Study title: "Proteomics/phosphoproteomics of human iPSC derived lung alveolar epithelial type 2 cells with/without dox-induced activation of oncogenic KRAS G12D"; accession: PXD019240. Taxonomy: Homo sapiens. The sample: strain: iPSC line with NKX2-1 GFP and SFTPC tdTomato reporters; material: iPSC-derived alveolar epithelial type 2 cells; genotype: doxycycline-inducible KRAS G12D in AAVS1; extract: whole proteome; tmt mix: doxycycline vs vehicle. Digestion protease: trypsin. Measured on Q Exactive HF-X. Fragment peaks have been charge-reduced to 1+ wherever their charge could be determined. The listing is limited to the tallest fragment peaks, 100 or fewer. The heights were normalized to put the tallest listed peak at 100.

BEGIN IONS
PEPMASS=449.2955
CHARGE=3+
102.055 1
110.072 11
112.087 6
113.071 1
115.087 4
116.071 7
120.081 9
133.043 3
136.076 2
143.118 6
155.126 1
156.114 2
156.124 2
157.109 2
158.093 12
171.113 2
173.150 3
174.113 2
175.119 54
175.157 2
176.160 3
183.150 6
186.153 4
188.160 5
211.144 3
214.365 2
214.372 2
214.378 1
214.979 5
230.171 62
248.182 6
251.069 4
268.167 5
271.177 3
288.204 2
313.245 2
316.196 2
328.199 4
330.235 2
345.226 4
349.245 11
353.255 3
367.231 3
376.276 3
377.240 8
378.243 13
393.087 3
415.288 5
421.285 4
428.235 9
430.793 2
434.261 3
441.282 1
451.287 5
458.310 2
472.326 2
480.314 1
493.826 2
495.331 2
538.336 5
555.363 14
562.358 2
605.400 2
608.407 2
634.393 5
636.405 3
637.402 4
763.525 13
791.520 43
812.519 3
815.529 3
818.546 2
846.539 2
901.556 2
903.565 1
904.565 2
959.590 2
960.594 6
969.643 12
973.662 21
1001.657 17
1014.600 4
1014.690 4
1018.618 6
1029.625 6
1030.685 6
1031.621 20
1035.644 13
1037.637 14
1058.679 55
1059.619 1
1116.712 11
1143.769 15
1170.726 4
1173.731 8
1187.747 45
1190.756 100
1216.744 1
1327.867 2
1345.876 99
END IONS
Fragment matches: 175.119: y1 +R, 288.204: y2 +I, 345.226: y3 +G, 458.310: y4 +L, 555.363: y5 +P, 969.643: y7 +GK[+229.1629], 377.240: b1 +[+229.1629]-F, 434.261: b2 +G, 791.520: b3 +K[+229.1629], 1001.657: b5 +PL, 1058.679: b6 +G, 157.109: y1-H2O, 158.093: y1-NH3, 271.177: y2-NH3, 328.199: y3-NH3, 441.282: y4-NH3, 538.336: y5-NH3, 349.245: a1, 763.525: a3, 973.662: a5, 1030.685: a6, 1345.876: precursor, 268.167: internal-PLG, 112.087: immonium R-NH3, 120.081: immonium F, 230.171: whole tag
Best hit: [+229.1629]-FGK[+229.1629]PLGIR
Match probability: 99%
Modified residues: a TMT 6/10/11-plex tag on the N-terminus and a TMT 6/10/11-plex tag on K3
Molecular formula: C58[13C]8H110N14[15N]2O13
Calculated monoisotopic mass: 1344.8647 Da
Precursor error: -0.0 ppm
Backbone bonds with an ion: 7 of 7
Source protein: Probable ATP-dependent RNA helicase DDX23 (DDX23, Q9BUQ8)
Taxon: Homo sapiens
Order not shown by the fragments: none